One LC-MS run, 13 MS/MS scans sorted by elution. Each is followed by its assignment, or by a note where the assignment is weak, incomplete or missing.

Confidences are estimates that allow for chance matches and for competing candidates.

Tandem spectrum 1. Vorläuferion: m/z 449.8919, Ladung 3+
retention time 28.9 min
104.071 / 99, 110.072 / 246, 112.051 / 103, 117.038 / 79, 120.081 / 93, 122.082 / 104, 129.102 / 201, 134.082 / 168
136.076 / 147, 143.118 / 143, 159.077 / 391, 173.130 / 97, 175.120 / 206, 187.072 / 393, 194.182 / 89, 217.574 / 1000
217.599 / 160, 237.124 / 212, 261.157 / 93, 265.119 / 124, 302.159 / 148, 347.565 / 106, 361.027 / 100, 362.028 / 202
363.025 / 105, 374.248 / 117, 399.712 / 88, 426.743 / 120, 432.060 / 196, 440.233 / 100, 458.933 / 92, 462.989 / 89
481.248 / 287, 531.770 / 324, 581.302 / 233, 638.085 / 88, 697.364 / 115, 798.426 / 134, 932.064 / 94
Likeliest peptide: DAVTYTEH[Carbamidomethyl]AKR, probability 0.60; else DAVTYTE[Carbamidomethyl]HAKR, probability 0.15
Localization is not certain.
Annotation under the best match: 175.120: y1, 374.248: y3, 697.364: y5, 798.426: y6, 399.712: y6 2+, 481.248: y7 2+, 531.770: y8 2+, 581.302: y9 2+, 187.072: b2, 159.077: a2, 110.072: immonium H, 136.076: immonium Y

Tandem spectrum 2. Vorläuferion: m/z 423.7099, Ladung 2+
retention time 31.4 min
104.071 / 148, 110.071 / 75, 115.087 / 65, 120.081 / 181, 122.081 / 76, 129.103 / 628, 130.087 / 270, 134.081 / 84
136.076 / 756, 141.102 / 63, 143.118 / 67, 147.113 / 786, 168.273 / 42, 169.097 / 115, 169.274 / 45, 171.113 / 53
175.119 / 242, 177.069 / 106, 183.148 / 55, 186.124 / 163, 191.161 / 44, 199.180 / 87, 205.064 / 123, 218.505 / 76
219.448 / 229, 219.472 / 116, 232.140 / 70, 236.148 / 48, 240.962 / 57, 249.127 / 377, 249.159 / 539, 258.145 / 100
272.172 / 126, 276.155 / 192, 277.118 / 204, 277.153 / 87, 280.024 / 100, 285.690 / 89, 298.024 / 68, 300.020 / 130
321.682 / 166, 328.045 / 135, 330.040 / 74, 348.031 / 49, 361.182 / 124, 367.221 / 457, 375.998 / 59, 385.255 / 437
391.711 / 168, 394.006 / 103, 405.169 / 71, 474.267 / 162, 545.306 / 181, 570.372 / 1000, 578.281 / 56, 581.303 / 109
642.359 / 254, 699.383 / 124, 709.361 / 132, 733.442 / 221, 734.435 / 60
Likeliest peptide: M[Oxidation]GPAIE[Carbamidomethyl]R, probability 0.40
Annotation: 175.119: y1, 361.182: y2, 474.267: y3, 545.306: y4, 642.359: y5, 321.682: y5 2+, 699.383: y6, 205.064: b2, 177.069: a2, 391.711: p-CH4SO 2+

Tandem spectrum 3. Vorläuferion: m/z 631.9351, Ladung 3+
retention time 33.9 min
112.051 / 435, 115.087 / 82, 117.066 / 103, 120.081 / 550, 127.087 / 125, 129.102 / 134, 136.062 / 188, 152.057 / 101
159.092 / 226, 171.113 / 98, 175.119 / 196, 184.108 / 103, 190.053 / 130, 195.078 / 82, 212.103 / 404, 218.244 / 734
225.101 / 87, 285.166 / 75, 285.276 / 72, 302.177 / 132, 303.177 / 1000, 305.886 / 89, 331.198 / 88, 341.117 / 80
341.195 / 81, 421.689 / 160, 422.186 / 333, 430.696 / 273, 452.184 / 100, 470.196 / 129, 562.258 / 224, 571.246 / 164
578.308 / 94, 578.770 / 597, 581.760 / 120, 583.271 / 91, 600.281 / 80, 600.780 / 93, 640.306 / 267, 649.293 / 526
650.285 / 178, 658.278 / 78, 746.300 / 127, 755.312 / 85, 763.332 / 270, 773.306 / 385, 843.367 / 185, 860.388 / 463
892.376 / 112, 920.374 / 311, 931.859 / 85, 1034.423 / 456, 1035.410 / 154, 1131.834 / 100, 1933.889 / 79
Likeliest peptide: [Carbamidomethyl]-STSHTSDFNPNSGSDQR, probability 0.50; else STSH[Carbamidomethyl]TSDFNPNSGSDQR, probability 0.25
Localization is not certain.
Annotation under the best match: 175.119: y1, 303.177: y2, 562.258: y5, 649.293: y6, 763.332: y7, 860.388: y8, 430.696: y8 2+, 470.196: b4, 571.246: b5, 658.278: b6, 773.306: b7, 920.374: b8, 1034.423: b9, 285.166: y2-H2O, 746.300: y7-NH3, 843.367: y8-NH3, 421.689: y8-H2O 2+, 422.186: y8-NH3 2+, 452.184: b4-H2O, 117.066: a1, 892.376: a8, 184.108: internal NP-CO, 212.103: internal NP, 120.081: immonium F

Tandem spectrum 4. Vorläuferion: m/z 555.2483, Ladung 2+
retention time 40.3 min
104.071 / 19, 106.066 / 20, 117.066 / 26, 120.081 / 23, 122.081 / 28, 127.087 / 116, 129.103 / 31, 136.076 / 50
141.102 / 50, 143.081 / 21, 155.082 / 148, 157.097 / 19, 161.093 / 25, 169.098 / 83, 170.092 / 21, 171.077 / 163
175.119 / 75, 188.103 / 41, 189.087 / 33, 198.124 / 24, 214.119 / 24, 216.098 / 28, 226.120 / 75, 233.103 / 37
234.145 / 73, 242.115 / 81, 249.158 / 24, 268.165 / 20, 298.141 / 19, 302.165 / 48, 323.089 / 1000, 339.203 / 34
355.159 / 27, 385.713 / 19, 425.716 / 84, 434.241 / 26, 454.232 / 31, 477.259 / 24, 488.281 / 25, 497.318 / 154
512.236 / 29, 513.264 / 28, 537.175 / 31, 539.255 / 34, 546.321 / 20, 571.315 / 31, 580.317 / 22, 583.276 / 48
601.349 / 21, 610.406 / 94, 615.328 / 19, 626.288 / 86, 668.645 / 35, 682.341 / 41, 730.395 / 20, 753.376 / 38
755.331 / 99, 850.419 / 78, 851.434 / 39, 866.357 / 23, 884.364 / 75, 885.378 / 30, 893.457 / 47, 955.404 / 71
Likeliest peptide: GPAEESSSW[Trp->Kynurenin]R, probability 0.85
Annotation: 175.119: y1, 539.255: y4, 626.288: y5, 755.331: y6, 884.364: y7, 955.404: y8, 155.082: b2, 226.120: b3, 355.159: b4, 866.357: y7-H2O, 127.087: a2, 198.124: a3, 298.141: internal PAE

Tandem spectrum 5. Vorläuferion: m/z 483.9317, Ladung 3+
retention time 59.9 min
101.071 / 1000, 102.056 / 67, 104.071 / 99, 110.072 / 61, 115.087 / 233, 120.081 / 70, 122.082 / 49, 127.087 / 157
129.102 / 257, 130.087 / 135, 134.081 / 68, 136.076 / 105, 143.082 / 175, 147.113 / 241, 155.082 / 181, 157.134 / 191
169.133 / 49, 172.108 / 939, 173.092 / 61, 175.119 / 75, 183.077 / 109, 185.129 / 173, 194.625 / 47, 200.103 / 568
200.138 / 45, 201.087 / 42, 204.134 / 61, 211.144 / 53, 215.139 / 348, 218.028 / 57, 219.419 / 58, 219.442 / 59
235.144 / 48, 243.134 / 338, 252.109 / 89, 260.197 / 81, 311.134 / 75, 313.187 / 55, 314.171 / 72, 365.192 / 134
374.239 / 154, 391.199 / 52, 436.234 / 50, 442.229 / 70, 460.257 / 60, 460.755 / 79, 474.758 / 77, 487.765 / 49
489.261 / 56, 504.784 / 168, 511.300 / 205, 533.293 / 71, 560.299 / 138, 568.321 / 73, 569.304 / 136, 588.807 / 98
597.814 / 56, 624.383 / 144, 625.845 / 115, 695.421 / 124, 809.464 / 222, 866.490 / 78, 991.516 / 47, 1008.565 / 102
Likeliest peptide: [Carbamidomethyl]-AALEAQNALHNIK, probability 0.70
Annotation: 147.113: y1, 260.197: y2, 374.239: y3, 511.300: y4, 624.383: y5, 695.421: y6, 809.464: y7, 1008.565: y9, 504.784: y9 2+, 569.304: y10 2+, 625.845: y11 2+, 200.103: b2, 313.187: b3, 442.229: b4, 129.102: y1-H2O, 130.087: y1-NH3, 460.755: y8-NH3 2+, 560.299: y10-H2O 2+, 101.071: a1, 172.108: a2, 157.134: internal AL-CO, 173.092: internal EA-CO, 183.077: internal EA-H2O, 185.129: internal AL, 201.087: internal EA, 215.139: internal LE-CO, 243.134: internal LE, 252.109: internal HN, 314.171: internal ALE, 365.192: internal LHN, 436.234: internal NALH, 102.056: immonium E, 110.072: immonium H

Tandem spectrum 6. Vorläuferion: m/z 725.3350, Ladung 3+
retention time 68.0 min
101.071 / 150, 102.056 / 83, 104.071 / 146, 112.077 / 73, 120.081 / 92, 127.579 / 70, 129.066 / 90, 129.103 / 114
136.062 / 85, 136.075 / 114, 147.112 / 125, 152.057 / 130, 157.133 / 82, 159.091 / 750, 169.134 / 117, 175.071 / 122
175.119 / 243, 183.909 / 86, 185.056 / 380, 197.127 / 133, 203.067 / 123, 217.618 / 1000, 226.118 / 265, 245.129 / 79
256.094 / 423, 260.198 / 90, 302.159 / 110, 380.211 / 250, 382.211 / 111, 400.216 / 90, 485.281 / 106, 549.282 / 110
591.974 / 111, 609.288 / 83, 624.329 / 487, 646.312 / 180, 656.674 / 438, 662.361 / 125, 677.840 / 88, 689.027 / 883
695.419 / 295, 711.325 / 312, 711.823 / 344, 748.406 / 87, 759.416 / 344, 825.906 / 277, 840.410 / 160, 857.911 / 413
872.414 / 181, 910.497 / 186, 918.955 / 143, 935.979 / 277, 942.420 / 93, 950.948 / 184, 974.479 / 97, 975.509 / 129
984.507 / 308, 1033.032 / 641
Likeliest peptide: DSAWGTSDH[Carbamidomethyl]SVSQPIM[Oxidation]VQR, probability 0.35
Annotation: 175.119: y1, 549.282: y4, 662.361: y5, 759.416: y6, 380.211: y6 2+, 677.840: y11 2+, 857.911: y15 2+, 950.948: y16 2+, 203.067: b2, 485.281: y4-CH4SO, 695.419: y6-CH4SO, 825.906: y15-CH4SO 2+, 918.955: y16-CH4SO 2+, 185.056: b2-H2O, 256.094: b3-H2O, 175.071: a2, 101.071: immonium Q, 159.091: immonium W

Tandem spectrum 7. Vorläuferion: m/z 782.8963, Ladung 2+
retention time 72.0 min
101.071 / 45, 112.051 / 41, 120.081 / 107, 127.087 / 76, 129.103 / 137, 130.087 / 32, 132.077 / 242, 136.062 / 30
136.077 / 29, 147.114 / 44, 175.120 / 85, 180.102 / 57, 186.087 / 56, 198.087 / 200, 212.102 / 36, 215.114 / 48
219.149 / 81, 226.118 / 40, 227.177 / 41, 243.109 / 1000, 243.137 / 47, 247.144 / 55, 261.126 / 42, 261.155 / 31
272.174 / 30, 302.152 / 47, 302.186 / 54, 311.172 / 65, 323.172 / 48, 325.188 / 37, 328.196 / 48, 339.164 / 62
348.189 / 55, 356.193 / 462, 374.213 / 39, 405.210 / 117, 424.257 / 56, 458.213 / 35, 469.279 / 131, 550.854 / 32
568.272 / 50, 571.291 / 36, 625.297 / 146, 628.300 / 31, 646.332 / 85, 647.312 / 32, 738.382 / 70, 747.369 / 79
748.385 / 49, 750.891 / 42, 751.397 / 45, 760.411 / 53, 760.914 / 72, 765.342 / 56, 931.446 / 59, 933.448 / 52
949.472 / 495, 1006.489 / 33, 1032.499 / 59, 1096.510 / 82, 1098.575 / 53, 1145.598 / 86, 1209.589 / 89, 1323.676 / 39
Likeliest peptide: [Carbamidomethyl]-GQILM[Oxidation]PNIGYGSNK, probability 0.75
Annotation: 147.114: y1, 261.155: y2, 348.189: y3, 405.210: y4, 568.272: y5, 625.297: y6, 738.382: y7, 949.472: y9, 1096.510: y10, 1209.589: y11, 243.109: b2, 356.193: b3, 469.279: b4, 129.103: y1-H2O, 130.087: y1-NH3, 1145.598: y11-CH4SO, 339.164: b3-NH3, 215.114: a2, 328.196: a3, 750.891: p-CH4SO 2+, 212.102: internal PN, 227.177: internal IL, 261.126: internal LM[Oxidation], 325.188: internal PNI, 374.213: internal ILM[Oxidation], 101.071: immonium Q, 136.077: immonium Y, 751.397: p-CH4SO 2+ M+1

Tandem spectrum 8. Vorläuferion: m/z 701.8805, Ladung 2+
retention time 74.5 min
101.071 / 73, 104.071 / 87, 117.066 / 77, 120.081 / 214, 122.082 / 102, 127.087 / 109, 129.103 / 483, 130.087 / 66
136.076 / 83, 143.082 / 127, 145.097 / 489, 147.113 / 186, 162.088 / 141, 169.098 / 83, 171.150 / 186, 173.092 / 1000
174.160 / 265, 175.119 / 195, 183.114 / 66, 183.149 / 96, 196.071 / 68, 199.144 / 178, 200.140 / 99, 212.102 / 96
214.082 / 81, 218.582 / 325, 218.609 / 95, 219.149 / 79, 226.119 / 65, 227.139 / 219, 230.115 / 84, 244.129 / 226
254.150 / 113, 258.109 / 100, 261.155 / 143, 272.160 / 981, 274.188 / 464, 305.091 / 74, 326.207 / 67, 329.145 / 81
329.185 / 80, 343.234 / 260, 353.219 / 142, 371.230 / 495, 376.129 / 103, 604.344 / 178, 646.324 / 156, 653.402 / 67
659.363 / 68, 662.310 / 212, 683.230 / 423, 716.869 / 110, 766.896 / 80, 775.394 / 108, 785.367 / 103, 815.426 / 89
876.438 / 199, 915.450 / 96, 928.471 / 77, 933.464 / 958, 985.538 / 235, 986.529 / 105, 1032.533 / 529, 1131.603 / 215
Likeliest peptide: TAVVVGTITD[Carbamidomethyl]DVR, probability 0.35; else TAVVVGTITDD[Carbamidomethyl]VR, probability 0.35
Localization is not certain.
Annotation under the best match: 175.119: y1, 274.188: y2, 662.310: y5, 775.394: y6, 876.438: y7, 933.464: y8, 1032.533: y9, 1131.603: y10, 173.092: b2, 272.160: b3, 371.230: b4, 915.450: y8-H2O, 254.150: b3-H2O, 353.219: b4-H2O, 145.097: a2, 343.234: a4, 171.150: internal VV-CO, 199.144: internal VV

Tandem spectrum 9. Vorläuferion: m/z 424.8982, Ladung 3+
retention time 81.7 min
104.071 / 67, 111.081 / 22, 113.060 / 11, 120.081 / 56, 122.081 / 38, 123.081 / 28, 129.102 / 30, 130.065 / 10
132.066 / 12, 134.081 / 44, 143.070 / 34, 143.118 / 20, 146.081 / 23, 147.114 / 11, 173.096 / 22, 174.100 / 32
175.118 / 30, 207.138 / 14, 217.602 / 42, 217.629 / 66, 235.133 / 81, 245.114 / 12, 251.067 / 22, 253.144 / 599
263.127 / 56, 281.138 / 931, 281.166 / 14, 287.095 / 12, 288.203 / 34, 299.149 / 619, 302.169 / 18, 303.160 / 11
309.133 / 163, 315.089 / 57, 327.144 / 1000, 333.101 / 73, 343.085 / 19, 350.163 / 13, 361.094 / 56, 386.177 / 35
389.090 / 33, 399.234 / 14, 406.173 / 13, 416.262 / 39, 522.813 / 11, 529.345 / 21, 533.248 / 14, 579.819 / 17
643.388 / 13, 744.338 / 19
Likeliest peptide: NN[Deamidated]RFPNLQLR, probability 0.75; else N[Deamidated]NRFPNLQLR, probability 0.10
Localization is not certain.
Annotation under the best match: 175.118: y1, 288.203: y2, 416.262: y3, 529.345: y4, 643.388: y5, 579.819: y9 2+, 386.177: b3, 533.248: b4, 744.338: b6, 399.234: y3-NH3, 120.081: immonium F

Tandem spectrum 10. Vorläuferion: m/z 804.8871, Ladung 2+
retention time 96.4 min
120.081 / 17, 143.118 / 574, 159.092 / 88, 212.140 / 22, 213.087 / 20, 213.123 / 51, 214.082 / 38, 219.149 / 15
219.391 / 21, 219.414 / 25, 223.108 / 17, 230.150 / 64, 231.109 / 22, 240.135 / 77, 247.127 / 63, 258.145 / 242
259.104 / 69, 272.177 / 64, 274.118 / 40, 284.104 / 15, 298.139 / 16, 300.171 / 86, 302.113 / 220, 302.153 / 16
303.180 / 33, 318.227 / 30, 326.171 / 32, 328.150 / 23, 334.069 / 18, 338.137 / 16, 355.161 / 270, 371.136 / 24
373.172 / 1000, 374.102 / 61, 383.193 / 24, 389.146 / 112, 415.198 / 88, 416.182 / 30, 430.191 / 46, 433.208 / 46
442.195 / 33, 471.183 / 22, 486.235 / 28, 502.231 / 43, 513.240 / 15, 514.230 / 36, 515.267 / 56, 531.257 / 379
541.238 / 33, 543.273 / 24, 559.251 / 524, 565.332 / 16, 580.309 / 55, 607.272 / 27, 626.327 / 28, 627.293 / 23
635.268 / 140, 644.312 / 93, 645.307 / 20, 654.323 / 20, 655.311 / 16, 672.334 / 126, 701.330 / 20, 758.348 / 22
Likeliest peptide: [Carbamidomethyl]-NSPDLGPIGGP[Oxidation]PNGML, probability 0.30; else [Carbamidomethyl]-NSPDLGPIGGPPNGM[Oxidation]L, probability 0.10
Localization is not certain.
Annotation under the best match: 531.257: y5, 644.312: y6, 701.330: y7, 758.348: y8, 259.104: b2, 471.183: b4, 302.153: y3-H2O, 514.230: y5-NH3, 231.109: a2

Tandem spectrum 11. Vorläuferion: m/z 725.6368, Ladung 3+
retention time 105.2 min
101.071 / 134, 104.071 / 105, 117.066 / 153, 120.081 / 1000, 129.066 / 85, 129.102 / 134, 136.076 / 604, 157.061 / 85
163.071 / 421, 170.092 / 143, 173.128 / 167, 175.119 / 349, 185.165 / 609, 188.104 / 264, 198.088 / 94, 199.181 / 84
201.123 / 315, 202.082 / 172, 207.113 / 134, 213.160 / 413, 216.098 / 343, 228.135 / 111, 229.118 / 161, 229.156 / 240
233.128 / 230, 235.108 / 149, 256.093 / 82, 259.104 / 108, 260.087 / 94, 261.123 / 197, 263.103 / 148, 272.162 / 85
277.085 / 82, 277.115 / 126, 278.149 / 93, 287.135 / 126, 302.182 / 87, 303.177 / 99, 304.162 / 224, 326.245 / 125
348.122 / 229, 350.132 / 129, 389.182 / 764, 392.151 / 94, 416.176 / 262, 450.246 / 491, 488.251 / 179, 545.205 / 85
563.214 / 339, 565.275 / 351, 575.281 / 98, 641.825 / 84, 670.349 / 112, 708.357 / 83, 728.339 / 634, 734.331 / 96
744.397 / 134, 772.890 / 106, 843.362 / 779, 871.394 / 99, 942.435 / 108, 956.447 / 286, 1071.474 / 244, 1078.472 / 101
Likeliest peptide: [Carbamidomethyl]-SAAEM[Oxidation]YGSSFDLDYDFQR, probability 0.70
Annotation: 175.119: y1, 303.177: y2, 450.246: y3, 565.275: y4, 728.339: y5, 843.362: y6, 956.447: y7, 1071.474: y8, 216.098: b2, 287.135: b3, 416.176: b4, 563.214: b5, 198.088: b2-H2O, 545.205: b5-H2O, 117.066: a1, 188.104: a2, 201.123: internal DL-CO, 207.113: internal SF-CO, 229.118: internal DL, 235.108: internal SF, 263.103: internal FD, 277.085: internal EM[Oxidation], 348.122: internal AEM[Oxidation], 350.132: internal SFD, 101.071: immonium Q, 120.081: immonium F, 136.076: immonium Y

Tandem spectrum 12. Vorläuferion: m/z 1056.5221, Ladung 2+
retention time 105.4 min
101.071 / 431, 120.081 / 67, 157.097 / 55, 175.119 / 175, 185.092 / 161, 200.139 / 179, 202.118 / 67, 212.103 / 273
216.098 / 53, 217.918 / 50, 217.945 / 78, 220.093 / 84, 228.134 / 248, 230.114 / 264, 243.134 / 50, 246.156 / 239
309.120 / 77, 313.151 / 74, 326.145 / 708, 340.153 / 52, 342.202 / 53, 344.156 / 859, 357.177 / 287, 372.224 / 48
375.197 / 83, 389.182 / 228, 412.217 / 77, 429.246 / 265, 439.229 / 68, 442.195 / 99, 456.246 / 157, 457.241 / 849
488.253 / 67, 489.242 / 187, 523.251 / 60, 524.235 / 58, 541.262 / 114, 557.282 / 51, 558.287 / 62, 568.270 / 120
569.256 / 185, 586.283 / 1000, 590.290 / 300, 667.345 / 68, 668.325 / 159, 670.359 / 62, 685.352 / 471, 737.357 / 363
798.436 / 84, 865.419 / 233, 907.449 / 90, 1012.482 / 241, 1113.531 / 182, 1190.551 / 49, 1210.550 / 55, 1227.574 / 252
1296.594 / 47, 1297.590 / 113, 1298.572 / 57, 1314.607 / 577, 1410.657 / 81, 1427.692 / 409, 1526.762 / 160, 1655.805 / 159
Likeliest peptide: [Carbamidomethyl]-ATNIEVLSNTFQFTNEAR, probability 0.50
Annotation: 175.119: y1, 246.156: y2, 375.197: y3, 489.242: y4, 590.290: y5, 737.357: y6, 865.419: y7, 1012.482: y8, 1113.531: y9, 1227.574: y10, 1314.607: y11, 1427.692: y12, 1526.762: y13, 1655.805: y14, 230.114: b2, 344.156: b3, 457.241: b4, 586.283: b5, 685.352: b6, 798.436: b7, 1210.550: y10-NH3, 1296.594: y11-H2O, 1297.590: y11-NH3, 1410.657: y12-NH3, 212.103: b2-H2O, 326.145: b3-H2O, 439.229: b4-H2O, 568.270: b5-H2O, 569.256: b5-NH3, 667.345: b6-H2O, 668.325: b6-NH3, 101.071: a1, 202.118: a2, 429.246: a4, 558.287: a5, 200.139: internal NI-CO, 216.098: internal TN, 228.134: internal NI, 243.134: internal IE, 342.202: internal IEV, 357.177: internal NIE, 456.246: internal NIEV, 120.081: immonium F

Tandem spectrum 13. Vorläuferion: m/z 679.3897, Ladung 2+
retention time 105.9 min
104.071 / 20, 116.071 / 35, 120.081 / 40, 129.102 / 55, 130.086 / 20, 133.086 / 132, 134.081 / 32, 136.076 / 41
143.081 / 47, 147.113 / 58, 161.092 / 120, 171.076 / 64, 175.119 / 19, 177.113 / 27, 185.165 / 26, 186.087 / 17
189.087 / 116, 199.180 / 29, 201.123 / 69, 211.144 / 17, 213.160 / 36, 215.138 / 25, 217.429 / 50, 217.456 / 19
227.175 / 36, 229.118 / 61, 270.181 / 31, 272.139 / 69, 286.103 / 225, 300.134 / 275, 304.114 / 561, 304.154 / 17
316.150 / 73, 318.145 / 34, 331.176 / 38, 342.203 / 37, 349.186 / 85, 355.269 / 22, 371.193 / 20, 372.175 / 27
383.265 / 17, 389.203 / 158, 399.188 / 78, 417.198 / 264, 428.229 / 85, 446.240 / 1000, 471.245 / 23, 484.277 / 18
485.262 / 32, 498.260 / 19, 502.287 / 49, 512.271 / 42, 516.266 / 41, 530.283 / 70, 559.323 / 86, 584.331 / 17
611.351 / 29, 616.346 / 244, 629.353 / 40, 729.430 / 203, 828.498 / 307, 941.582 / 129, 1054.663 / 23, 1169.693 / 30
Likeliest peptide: TSDLIVLGLPW[Oxidation]K, probability 0.75
Annotation: 147.113: y1, 349.186: y2, 446.240: y3, 559.323: y4, 616.346: y5, 729.430: y6, 828.498: y7, 941.582: y8, 1054.663: y9, 1169.693: y10, 189.087: b2, 304.114: b3, 417.198: b4, 530.283: b5, 629.353: b6, 129.102: y1-H2O, 130.086: y1-NH3, 331.176: y2-H2O, 428.229: y3-H2O, 171.076: b2-H2O, 286.103: b3-H2O, 399.188: b4-H2O, 512.271: b5-H2O, 161.092: a2, 389.203: a4, 502.287: a5, 185.165: internal IV-CO, 199.180: internal LI-CO, 201.123: internal DL-CO, 211.144: internal LP, 213.160: internal IV, 227.175: internal LI, 229.118: internal DL, 270.181: internal VLG, 272.139: internal PW[Oxidation]-CO, 300.134: internal PW[Oxidation], 316.150: internal SDL, 342.203: internal DLI, 383.265: internal IVLG

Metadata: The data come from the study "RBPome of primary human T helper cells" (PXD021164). The sample derives from Homo sapiens. Sample details: material: induced regulatory CD4+ T cells; treatment: UV crosslinking; extract: oligo-dT RNA interactome capture eluate, RNase treated. Digested with trypsin. The measurements used Q Exactive HF as the mass spectrometer and HCD for fragmentation.